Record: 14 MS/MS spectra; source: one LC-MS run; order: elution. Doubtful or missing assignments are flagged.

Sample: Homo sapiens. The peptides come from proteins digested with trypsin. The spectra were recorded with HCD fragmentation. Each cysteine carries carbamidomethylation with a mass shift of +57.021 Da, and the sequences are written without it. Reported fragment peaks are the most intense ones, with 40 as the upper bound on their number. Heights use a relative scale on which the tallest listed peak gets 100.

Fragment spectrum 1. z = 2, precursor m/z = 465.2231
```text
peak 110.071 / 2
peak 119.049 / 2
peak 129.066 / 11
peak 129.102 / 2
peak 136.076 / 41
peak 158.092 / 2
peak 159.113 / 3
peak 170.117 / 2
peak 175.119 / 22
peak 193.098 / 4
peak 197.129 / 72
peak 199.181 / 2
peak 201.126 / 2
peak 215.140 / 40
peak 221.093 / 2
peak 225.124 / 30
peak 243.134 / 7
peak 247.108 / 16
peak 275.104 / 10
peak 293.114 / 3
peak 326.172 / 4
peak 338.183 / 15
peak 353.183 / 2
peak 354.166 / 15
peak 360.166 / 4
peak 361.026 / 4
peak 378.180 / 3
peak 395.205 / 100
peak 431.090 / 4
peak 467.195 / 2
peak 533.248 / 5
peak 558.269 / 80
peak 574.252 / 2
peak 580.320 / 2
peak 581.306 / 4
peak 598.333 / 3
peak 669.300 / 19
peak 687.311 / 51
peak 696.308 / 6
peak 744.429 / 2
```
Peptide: EIQ[Deamidated]YGYR, 0.99
Modified residues: deamidation on Q3 | Monoisotopic mass: 928.4290 Da | Error: +2.8 ppm | Measured neutral mass: 928.432 Da
Fragment ions: {"175.12": "y1", "338.18": "y2", "395.21": "y3", "558.27": "y4", "687.31": "y5", "243.13": "b2", "158.09": "y1-NH3", "378.18": "y3-NH3", "225.12": "b2-H2O", "354.17": "b3-H2O", "574.25": "b5-H2O", "215.14": "a2", "193.10": "internal YG-CO", "221.09": "internal YG", "293.11": "internal Q[Deamidated]Y", "136.08": "immonium Y"}

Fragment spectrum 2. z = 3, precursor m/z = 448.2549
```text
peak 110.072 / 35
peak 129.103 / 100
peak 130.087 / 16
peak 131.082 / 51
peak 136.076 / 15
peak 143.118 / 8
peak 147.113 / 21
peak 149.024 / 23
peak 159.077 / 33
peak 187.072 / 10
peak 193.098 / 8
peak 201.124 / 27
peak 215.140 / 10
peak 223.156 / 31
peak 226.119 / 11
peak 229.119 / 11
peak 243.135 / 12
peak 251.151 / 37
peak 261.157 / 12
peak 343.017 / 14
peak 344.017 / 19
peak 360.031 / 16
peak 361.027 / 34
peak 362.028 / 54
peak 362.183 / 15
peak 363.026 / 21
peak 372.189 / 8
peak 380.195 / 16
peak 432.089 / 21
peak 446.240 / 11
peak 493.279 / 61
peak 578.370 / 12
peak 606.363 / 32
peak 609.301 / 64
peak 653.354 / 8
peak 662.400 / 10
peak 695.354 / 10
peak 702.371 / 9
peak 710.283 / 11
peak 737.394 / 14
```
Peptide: HIELIKGYQNK, 0.99
Modified residues: none | Monoisotopic mass: 1341.7405 Da | Error: +1.8 ppm | Measured neutral mass: 1341.743 Da
Fragment ions: {"147.11": "y1", "261.16": "y2", "131.08": "y2++", "609.30": "y5", "737.39": "y6", "251.15": "b2", "380.20": "b3", "493.28": "b4", "606.36": "b5", "129.10": "y1-H2O", "130.09": "y1-NH3", "372.19": "y3-NH3", "362.18": "b3-H2O", "223.16": "a2", "578.37": "a5", "215.14": "internal IE-CO", "243.14": "internal IE", "110.07": "immonium H", "136.08": "immonium Y"}

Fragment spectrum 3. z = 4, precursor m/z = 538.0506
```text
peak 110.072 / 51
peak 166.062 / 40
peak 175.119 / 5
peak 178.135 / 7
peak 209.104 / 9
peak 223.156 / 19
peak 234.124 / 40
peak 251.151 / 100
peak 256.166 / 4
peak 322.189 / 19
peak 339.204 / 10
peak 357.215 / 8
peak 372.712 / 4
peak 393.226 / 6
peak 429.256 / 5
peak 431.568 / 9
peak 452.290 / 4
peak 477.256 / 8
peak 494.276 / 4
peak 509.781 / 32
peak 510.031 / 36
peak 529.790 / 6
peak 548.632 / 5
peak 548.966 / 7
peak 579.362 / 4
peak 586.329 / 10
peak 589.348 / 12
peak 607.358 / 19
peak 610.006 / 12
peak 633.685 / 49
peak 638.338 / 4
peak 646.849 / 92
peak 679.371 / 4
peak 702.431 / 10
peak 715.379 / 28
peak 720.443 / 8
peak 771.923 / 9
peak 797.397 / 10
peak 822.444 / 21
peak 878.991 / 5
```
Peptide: IHAAITLHPNKRPAYQYR, 0.99
Modified residues: none | Monoisotopic mass: 2148.1705 Da | Error: +1.3 ppm | Measured neutral mass: 2148.173 Da
Fragment ions: {"175.12": "y1", "797.40": "y6", "477.26": "y7++", "646.85": "y10++", "431.57": "y10+++", "715.38": "y11++", "771.92": "y12++", "822.44": "y13++", "548.63": "y13+++", "878.99": "y14++", "586.33": "y14+++", "610.01": "y15+++", "633.69": "y16+++", "679.37": "y17+++", "509.78": "y17++++", "251.15": "b2", "322.19": "b3", "393.23": "b4", "607.36": "b6", "720.44": "b7", "429.26": "b8++", "638.34": "y10-NH3++", "589.35": "b6-H2O", "702.43": "b7-H2O", "223.16": "a2", "579.36": "a6", "209.10": "internal HA", "256.17": "internal AAI", "357.22": "internal AAIT", "110.07": "immonium H", "510.03": "y17++++ iso1", "548.97": "y13+++ iso1"}

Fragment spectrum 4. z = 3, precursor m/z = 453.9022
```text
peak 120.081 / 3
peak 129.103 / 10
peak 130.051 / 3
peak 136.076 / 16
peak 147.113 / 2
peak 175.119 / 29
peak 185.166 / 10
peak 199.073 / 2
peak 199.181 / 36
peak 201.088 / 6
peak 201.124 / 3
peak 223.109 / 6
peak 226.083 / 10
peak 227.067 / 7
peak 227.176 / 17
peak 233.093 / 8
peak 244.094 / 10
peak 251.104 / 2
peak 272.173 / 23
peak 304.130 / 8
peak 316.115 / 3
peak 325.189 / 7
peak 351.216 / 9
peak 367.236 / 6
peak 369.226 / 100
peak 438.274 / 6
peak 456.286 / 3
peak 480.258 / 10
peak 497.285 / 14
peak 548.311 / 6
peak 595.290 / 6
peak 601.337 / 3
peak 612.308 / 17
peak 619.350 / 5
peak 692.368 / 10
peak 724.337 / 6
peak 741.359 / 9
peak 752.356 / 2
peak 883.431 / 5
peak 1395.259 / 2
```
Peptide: LLYSAAEN[Deamidated]QPPR, 0.98
Modified residues: deamidation on N8 | Monoisotopic mass: 1358.6830 Da | Error: +1.3 ppm | Measured neutral mass: 1358.685 Da
Fragment ions: {"175.12": "y1", "272.17": "y2", "369.23": "y3", "497.29": "y4", "612.31": "y5", "741.36": "y6", "883.43": "y8", "227.18": "b2", "548.31": "b5", "619.35": "b6", "351.22": "y3-H2O", "480.26": "y4-NH3", "595.29": "y5-NH3", "601.34": "b6-H2O", "199.18": "a2", "201.09": "internal AE", "223.11": "internal YS-CO", "233.09": "internal YS-H2O", "244.09": "internal N[Deamidated]Q", "251.10": "internal YS", "316.12": "internal AEN[Deamidated]", "136.08": "immonium Y"}

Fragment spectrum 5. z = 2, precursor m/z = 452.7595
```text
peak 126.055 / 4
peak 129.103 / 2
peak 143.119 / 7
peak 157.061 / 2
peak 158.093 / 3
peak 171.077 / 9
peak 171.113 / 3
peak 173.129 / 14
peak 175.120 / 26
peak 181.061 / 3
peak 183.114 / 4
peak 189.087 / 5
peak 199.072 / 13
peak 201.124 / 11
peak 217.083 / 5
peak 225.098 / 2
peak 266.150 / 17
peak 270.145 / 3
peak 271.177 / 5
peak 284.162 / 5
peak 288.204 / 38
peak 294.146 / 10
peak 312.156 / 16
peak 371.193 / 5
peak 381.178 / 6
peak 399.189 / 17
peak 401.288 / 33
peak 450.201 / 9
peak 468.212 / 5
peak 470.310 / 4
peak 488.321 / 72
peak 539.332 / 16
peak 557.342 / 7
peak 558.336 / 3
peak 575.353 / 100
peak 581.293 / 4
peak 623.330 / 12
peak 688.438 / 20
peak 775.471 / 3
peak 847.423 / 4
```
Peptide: Q[Deamidated]SLSSILR, 0.99
Modified residues: deamidation on Q1 | Monoisotopic mass: 903.5025 Da | Error: +2.1 ppm | Measured neutral mass: 903.504 Da
Fragment ions: {"175.12": "y1", "288.20": "y2", "401.29": "y3", "488.32": "y4", "575.35": "y5", "688.44": "y6", "775.47": "y7", "217.08": "b2", "158.09": "y1-NH3", "271.18": "y2-NH3", "470.31": "y4-H2O", "557.34": "y5-H2O", "199.07": "b2-H2O", "312.16": "b3-H2O", "399.19": "b4-H2O", "189.09": "a2", "173.13": "internal SL-CO", "183.11": "internal SL-H2O", "201.12": "internal SL"}

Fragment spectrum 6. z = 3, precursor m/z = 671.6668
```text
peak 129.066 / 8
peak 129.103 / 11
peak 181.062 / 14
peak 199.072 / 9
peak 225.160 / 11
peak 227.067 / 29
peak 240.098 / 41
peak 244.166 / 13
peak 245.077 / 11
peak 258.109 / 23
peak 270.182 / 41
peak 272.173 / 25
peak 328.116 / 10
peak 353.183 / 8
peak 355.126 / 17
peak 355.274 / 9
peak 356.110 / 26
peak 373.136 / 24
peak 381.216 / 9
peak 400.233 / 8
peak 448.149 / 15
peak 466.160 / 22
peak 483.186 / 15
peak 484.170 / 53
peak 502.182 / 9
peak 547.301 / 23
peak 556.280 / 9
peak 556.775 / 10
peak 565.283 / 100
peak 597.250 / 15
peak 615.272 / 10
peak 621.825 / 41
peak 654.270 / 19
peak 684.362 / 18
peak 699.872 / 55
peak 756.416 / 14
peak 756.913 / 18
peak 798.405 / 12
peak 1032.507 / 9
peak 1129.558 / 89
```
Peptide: EDQQ[Deamidated]LGVIPSFNHFQPR, 0.90; else EDQ[Deamidated]QLGVIPSFNHFQPR, 0.05
Modified residues: deamidation on Q4 | Monoisotopic mass: 2011.9752 Da | Error: +1.7 ppm | Measured neutral mass: 2011.979 Da
Fragment ions (best match): {"272.17": "y2", "400.23": "y3", "547.30": "y4", "684.36": "y5", "798.41": "y6", "1032.51": "y8", "1129.56": "y9", "565.28": "y9++", "621.83": "y10++", "699.87": "y12++", "756.42": "y13++", "245.08": "b2", "373.14": "b3", "502.18": "b4", "615.27": "b5", "556.28": "y9-H2O++", "556.78": "y9-NH3++", "227.07": "b2-H2O", "355.13": "b3-H2O", "356.11": "b3-NH3", "484.17": "b4-H2O", "597.25": "b5-H2O", "654.27": "b6-H2O", "258.11": "internal QQ[Deamidated]", "270.18": "internal LGV", "756.91": "y13++ iso1"}

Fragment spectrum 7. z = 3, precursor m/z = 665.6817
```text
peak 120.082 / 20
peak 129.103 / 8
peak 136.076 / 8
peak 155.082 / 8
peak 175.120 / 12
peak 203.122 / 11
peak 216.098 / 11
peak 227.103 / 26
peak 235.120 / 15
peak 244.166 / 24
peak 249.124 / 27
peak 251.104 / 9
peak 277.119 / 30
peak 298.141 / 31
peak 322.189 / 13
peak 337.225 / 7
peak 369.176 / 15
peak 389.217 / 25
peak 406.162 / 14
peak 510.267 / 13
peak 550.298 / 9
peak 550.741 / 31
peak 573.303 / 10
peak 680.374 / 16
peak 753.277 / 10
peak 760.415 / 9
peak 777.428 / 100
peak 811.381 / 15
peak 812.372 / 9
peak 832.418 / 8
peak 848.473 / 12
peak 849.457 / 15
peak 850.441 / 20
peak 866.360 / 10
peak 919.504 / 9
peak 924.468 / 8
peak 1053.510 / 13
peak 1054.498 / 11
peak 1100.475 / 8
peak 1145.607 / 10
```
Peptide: Q[Deamidated]DLQGPPLPEAAPGITSFR, 0.30; else QDLQGPPLPEAAPGITSFR selected as M+1, 0.30; else QDLQ[Deamidated]GPPLPEAAPGITSFR, 0.30
Measured neutral mass: 1994.023 Da
Fragment ions (best match): {"175.12": "y1", "322.19": "y2", "510.27": "y4", "680.37": "y6", "777.43": "y7", "389.22": "y7++", "848.47": "y8", "919.50": "y9", "1145.61": "y11", "573.30": "y11++", "850.44": "b8", "832.42": "b8-H2O", "155.08": "internal GP", "227.10": "internal PE", "298.14": "internal PEA", "369.18": "internal PEAA", "120.08": "immonium F"}

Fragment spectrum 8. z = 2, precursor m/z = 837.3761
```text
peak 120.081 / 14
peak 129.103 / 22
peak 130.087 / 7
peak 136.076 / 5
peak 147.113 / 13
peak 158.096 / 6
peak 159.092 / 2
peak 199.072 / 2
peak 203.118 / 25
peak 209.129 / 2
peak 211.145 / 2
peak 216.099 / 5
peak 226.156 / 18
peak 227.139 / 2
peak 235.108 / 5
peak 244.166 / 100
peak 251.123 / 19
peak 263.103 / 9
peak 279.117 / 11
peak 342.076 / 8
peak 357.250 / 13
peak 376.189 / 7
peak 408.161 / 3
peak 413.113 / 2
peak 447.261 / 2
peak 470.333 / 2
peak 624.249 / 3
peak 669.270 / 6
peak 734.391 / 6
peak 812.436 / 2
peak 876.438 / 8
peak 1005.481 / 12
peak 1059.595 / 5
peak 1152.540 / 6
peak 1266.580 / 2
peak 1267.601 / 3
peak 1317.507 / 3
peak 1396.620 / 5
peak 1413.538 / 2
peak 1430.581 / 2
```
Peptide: FMENFEN[Deamidated]MCLIPK, 0.99
Modified residues: deamidation on N7 | Monoisotopic mass: 1672.7299 Da | Error: +4.6 ppm | Measured neutral mass: 1672.738 Da
Fragment ions: {"147.11": "y1", "244.17": "y2", "357.25": "y3", "470.33": "y4", "876.44": "y7", "1005.48": "y8", "1152.54": "y9", "1266.58": "y10", "279.12": "b2", "408.16": "b3", "669.27": "b5", "1317.51": "b10", "1430.58": "b11", "129.10": "y1-H2O", "130.09": "y1-NH3", "226.16": "y2-H2O", "227.14": "y2-NH3", "1413.54": "b11-NH3", "251.12": "a2", "211.15": "internal IP", "120.08": "immonium F"}

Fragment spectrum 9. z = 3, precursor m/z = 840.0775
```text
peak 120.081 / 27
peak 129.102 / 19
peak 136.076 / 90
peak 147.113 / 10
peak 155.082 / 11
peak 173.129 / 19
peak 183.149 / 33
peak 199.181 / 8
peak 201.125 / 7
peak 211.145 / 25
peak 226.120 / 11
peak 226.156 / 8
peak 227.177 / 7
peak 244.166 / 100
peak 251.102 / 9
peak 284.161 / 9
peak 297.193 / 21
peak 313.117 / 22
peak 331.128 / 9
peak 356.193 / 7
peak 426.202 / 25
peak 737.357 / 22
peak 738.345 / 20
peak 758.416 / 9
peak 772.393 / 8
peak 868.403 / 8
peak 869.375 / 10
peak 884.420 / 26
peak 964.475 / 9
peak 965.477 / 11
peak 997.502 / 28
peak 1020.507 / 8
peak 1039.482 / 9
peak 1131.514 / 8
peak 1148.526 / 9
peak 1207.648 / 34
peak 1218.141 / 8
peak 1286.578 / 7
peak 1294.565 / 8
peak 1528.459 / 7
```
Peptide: DNTIQ[Deamidated]GQQVYYPIIFSQYDPK, 0.35; else DNTIQGQQ[Deamidated]VYYPIIFSQYDPK, 0.30; else DNTIQGQ[Deamidated]QVYYPIIFSQYDPK, 0.25
Measured neutral mass: 2517.211 Da
Fragment ions (best match): {"147.11": "y1", "244.17": "y2", "737.36": "y6", "884.42": "y7", "997.50": "y8", "1207.65": "y10", "331.13": "b3", "1148.53": "b10", "129.10": "y1-H2O", "226.16": "y2-H2O", "964.48": "y16-H2O++", "313.12": "b3-H2O", "426.20": "b4-H2O", "869.38": "b8-NH3", "1131.51": "b10-NH3", "1294.57": "b11-NH3", "183.15": "internal PI-CO", "199.18": "internal II-CO", "211.15": "internal PI", "227.18": "internal II", "356.19": "internal QQV", "120.08": "immonium F", "136.08": "immonium Y"}

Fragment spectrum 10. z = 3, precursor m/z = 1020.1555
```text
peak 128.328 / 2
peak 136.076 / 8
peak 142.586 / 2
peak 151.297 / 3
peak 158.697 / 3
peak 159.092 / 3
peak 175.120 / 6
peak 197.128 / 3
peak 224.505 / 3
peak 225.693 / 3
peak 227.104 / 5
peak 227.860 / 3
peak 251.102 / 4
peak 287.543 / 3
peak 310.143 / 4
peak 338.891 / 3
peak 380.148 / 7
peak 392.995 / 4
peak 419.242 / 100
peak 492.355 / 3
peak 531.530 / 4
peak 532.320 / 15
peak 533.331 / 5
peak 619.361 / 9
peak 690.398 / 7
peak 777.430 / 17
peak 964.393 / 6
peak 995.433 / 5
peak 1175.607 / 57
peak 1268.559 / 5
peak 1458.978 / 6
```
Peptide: AVDADSGYNAWLSYELQPETASASIPFR, 0.90
Modified residues: none | Monoisotopic mass: 3057.4356 Da | Error: +3.0 ppm | Measured neutral mass: 3057.445 Da
Fragment ions: {"175.12": "y1", "419.24": "y3", "532.32": "y4", "619.36": "y5", "690.40": "y6", "777.43": "y7", "1175.61": "y11", "964.39": "b10", "227.10": "internal PE", "251.10": "internal SY", "380.15": "internal SYE", "136.08": "immonium Y", "159.09": "immonium W"}

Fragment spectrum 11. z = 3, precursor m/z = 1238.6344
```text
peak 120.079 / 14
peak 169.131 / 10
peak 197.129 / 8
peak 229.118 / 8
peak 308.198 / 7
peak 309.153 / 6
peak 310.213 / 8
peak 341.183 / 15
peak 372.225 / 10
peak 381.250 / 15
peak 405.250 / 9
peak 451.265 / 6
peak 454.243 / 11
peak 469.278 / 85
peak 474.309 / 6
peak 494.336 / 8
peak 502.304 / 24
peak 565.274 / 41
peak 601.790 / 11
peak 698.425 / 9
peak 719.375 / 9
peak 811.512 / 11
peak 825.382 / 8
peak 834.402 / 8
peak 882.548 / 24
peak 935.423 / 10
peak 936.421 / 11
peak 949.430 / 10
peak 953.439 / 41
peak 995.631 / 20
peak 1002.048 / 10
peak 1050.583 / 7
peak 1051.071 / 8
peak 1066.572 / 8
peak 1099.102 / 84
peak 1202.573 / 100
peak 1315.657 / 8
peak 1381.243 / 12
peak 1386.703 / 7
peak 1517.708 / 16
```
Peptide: VEFFSSQQPPNAGQPPPPLPVIALPGVDDSYPPQK, 0.90
Modified residues: none | Monoisotopic mass: 3712.8777 Da | Error: +1.0 ppm | Measured neutral mass: 3712.881 Da
Fragment ions: {"372.23": "y3", "469.28": "y4", "719.38": "y6", "834.40": "y7", "949.43": "y8", "1202.57": "y11", "601.79": "y11++", "1315.66": "y12", "1386.70": "y13", "1002.05": "y19++", "1050.58": "y20++", "1099.10": "y21++", "1381.24": "y27++", "229.12": "b2", "825.38": "b7", "953.44": "b8", "1517.71": "b14", "451.27": "y4-H2O", "935.42": "b8-H2O", "936.42": "b8-NH3", "197.13": "internal PV", "308.20": "internal PPL", "310.21": "internal LPV", "381.25": "internal PVIA", "405.25": "internal PPPL", "494.34": "internal PVIAL", "502.30": "internal PPPPL", "565.27": "internal PPNAGQ", "120.08": "immonium F"}

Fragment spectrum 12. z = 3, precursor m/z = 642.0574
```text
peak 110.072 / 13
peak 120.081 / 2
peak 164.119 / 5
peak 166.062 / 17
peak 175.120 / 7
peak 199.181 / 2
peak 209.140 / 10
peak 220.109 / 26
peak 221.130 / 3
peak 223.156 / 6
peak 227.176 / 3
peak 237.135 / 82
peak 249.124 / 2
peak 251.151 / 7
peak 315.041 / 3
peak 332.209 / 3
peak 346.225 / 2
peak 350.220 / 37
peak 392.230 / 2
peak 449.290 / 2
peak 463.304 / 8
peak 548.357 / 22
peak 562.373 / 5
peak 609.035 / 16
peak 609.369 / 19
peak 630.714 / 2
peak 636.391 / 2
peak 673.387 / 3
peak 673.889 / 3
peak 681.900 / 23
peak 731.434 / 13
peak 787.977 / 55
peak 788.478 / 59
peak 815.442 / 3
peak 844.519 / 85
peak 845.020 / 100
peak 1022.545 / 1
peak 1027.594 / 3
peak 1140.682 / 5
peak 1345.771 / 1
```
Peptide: VHILVPLIGRYDIFLR, 0.90
Modified residues: none | Monoisotopic mass: 1923.1458 Da | Error: +2.4 ppm | Measured neutral mass: 1923.150 Da
Fragment ions: {"175.12": "y1", "548.36": "y4", "681.90": "y11++", "731.43": "y12++", "787.98": "y13++", "844.52": "y14++", "609.04": "y15+++", "237.14": "b2", "350.22": "b3", "463.30": "b4", "562.37": "b5", "1022.55": "y8-NH3", "1345.77": "y11-NH3", "673.39": "y11-NH3++", "332.21": "b3-H2O", "209.14": "a2", "199.18": "internal IL-CO", "223.16": "internal HI-CO", "227.18": "internal IL", "251.15": "internal HI", "110.07": "immonium H", "120.08": "immonium F", "609.37": "y15+++ iso1", "673.89": "y11-NH3++ iso1", "788.48": "y13++ iso1", "845.02": "y14++ iso1"}

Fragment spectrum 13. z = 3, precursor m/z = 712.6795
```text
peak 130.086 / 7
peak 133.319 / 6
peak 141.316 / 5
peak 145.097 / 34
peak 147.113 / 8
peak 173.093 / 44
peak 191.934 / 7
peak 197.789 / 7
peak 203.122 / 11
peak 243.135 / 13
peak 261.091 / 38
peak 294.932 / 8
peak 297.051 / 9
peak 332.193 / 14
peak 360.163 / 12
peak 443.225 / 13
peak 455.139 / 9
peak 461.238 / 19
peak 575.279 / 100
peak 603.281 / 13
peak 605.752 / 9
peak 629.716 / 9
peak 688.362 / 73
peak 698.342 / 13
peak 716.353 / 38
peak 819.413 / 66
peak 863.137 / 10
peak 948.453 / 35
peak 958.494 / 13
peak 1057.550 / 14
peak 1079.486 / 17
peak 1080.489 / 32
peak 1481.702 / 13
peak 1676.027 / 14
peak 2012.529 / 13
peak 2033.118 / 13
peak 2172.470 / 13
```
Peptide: TALDDTVLQ[Deamidated]VMEMINENAK, 0.99
Modified residues: deamidation on Q9 | Monoisotopic mass: 2135.0126 Da | Error: +1.9 ppm | Measured neutral mass: 2135.017 Da
Fragment ions: {"147.11": "y1", "332.19": "y3", "461.24": "y4", "575.28": "y5", "688.36": "y6", "819.41": "y7", "948.45": "y8", "1079.49": "y9", "173.09": "b2", "716.35": "b7", "1057.55": "b10", "130.09": "y1-NH3", "443.23": "y4-H2O", "698.34": "b7-H2O", "145.10": "a2", "243.14": "internal LQ[Deamidated]", "261.09": "internal ME", "360.16": "internal Q[Deamidated]VM"}

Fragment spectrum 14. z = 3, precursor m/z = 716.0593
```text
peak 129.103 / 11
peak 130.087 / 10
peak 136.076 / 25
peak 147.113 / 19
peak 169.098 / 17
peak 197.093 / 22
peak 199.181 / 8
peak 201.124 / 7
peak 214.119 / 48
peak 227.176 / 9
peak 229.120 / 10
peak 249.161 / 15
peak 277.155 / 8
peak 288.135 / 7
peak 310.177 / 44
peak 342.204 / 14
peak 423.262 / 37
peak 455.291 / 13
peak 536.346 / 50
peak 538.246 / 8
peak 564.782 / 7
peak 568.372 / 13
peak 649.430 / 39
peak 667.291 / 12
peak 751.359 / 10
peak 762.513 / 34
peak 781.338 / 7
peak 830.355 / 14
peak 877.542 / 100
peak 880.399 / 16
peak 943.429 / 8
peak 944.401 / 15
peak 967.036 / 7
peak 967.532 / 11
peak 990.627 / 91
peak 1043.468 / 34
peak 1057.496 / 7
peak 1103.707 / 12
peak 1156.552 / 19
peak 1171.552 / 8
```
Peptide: VNPM[Oxidation]HGVEYILDLLLLYK, 0.99
Modified residues: oxidation on M4 | Monoisotopic mass: 2145.1544 Da | Error: +0.8 ppm | Measured neutral mass: 2145.156 Da
Fragment ions: {"147.11": "y1", "310.18": "y2", "423.26": "y3", "536.35": "y4", "649.43": "y5", "762.51": "y6", "877.54": "y7", "990.63": "y8", "1103.71": "y9", "967.04": "y16++", "214.12": "b2", "751.36": "b7", "880.40": "b8", "1043.47": "b9", "1156.55": "b10", "129.10": "y1-H2O", "130.09": "y1-NH3", "197.09": "b2-NH3", "199.18": "internal IL-CO", "201.12": "internal VE-CO", "227.18": "internal IL", "229.12": "internal VE", "249.16": "internal YI-CO", "277.16": "internal YI", "342.20": "internal ILD", "455.29": "internal ILDL", "538.25": "internal PM[Oxidation]HGV", "667.29": "internal PM[Oxidation]HGVE", "136.08": "immonium Y", "967.53": "y16++ iso1"}